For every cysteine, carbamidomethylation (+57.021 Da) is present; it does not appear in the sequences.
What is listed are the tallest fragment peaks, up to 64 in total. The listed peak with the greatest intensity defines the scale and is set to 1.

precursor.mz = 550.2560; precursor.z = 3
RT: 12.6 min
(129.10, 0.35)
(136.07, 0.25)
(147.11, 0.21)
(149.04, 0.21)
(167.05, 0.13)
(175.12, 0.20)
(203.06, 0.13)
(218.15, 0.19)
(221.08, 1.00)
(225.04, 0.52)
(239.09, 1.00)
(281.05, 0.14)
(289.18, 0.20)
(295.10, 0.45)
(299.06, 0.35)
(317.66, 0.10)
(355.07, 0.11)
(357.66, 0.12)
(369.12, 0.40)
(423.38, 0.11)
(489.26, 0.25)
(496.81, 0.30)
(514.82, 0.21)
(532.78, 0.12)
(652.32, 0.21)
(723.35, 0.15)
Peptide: SDSKHDAANAYAEAAK 0.90
PTMs: none
Theoretical neutral mass: 1647.7489 Da
Mass error: -1.6 ppm
Explained intensity: 26%
Cleavages seen: 7 of 15
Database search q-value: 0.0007
Order not shown by the fragments: S1-D2, S3-N9, A12-E13
Peaks accounted for: {"y(1)-H2O": 129.10, "Imm-Y": 136.07, "y(1)": 147.11, "b(2)": 203.06, "y(2)": 218.15, "y(3)": 289.18, "y(5)": 489.26, "y(6)": 652.32, "y(7)": 723.35}

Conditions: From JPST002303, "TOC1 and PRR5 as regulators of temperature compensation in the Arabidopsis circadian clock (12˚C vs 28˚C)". The material is from Arabidopsis thaliana. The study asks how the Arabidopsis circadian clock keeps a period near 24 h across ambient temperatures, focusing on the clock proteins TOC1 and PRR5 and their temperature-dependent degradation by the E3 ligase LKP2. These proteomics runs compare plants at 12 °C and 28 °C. The peptides come from proteins digested with trypsin. How were the spectra acquired? On Orbitrap Exploris 480, using HCD.